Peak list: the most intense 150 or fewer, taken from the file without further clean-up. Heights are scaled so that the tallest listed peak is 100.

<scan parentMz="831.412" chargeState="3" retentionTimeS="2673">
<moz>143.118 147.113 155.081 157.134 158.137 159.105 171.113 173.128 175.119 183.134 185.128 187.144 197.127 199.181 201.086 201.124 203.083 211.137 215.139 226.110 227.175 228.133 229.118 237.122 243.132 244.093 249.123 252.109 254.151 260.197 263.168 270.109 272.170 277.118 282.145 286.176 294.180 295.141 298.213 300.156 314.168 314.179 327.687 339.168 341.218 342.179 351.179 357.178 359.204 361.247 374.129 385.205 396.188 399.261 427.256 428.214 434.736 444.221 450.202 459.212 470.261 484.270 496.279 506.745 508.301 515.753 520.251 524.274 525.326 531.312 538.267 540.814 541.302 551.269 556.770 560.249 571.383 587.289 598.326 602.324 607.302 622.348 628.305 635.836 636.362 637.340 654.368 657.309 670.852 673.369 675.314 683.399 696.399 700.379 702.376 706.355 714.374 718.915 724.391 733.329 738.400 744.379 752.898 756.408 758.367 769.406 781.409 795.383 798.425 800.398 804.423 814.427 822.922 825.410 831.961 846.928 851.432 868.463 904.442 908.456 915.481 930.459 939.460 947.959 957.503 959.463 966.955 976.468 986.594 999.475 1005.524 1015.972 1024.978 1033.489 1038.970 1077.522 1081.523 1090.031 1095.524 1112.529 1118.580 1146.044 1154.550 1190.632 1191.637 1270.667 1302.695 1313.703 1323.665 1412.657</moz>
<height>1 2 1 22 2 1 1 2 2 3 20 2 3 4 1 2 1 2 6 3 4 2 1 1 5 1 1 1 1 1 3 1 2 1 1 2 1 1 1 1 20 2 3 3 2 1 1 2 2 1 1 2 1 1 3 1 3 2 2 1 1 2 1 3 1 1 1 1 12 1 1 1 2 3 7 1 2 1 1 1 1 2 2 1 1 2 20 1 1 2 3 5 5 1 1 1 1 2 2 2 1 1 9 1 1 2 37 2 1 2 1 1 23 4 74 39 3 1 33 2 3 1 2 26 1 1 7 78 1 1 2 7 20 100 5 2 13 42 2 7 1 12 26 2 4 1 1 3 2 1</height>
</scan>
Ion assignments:
175.12 y1
272.17 y2
525.33 y4
263.17 y4^2
654.37 y5
327.69 y5^2
769.41 y6
385.21 y6^2
868.46 y7
434.74 y7^2
484.27 y8^2
540.81 y9^2
622.35 y10^2
724.39 y12^2
752.90 y13^2
781.41 y14^2
846.93 y15^2
904.44 y16^2
947.96 y17^2
976.47 y18^2
1033.49 y19^2
1090.03 y20^2
1154.55 y21^2
185.13 b2
314.17 b3
427.26 b4
541.30 b5
598.33 b6
508.30 y4-NH3
636.36 y5-H2O
637.34 y5-NH3
851.43 y7-NH3
744.38 y13-NH3^2
939.46 y17-NH3^2
1024.98 y19-NH3^2
1081.52 y20-NH3^2
1146.04 y21-NH3^2
524.27 b5-NH3
157.13 a2
286.18 a3
399.26 a4
825.41 precursor-H2O^3
215.14 internal LE-CO
228.13 internal LN
243.13 internal LE
339.17 internal ELN-H2O
357.18 internal ELN
374.13 internal NGSD
470.26 internal LELN
158.14 a2 iso1
Assignment: ALELNGSDMGGGFYLVVDEPRPR (confidence 99%)
Modified residues: none
Share of listed intensity explained: 68%
Backbone bonds with an ion: 19 of 22
Precursor neutral mass: 2491.214 Da

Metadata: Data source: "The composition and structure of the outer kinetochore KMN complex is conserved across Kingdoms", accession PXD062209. The sample is from Arabidopsis thaliana. The sample: material: cell suspension culture; extract: GSrhino affinity purification, on-bead digest. Proteolytic enzyme: trypsin. Instrument | Q Exactive.